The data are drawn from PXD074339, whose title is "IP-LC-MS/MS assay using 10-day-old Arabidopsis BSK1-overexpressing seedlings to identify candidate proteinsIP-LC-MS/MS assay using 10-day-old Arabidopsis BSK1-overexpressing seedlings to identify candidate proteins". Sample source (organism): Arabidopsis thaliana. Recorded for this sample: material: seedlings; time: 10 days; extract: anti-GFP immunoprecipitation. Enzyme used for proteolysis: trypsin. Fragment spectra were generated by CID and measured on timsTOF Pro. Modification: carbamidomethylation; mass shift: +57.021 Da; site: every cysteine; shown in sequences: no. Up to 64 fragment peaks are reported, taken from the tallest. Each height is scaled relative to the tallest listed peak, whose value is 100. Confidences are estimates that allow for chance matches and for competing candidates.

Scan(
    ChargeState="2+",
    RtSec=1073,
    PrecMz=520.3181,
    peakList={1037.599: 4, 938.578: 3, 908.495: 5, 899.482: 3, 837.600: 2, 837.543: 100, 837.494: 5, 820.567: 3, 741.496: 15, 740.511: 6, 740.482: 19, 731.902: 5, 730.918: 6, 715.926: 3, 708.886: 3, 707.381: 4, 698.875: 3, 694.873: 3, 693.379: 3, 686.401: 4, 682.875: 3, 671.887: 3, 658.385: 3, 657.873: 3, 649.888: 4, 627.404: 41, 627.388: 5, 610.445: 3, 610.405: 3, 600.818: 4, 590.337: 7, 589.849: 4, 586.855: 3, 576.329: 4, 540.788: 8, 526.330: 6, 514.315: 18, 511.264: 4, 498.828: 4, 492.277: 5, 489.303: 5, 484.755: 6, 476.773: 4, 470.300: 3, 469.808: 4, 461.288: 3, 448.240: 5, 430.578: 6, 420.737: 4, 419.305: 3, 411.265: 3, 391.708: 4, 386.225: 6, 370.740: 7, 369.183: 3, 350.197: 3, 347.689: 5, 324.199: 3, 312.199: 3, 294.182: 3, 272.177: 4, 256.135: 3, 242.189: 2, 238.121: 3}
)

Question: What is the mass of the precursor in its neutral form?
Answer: The neutral mass is 1038.622 Da, from (m/z − 1.00728) × 2.

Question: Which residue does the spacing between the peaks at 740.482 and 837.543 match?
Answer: The interval measures 97.061 and matches proline (P), residue mass 97.053.

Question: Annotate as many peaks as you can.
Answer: 272.177 y2 +PR | 514.315 y4 +KN | 627.388 y5 +L | 740.482 y6 +L | 370.740 y6++ | 837.543 y7 +P | 938.578 y8 +T | 526.330 b5 | 369.183 y3-NH3 | 461.288 y8-NH3++

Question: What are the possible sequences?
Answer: TTPLLKNPR
Chance of being right: 99%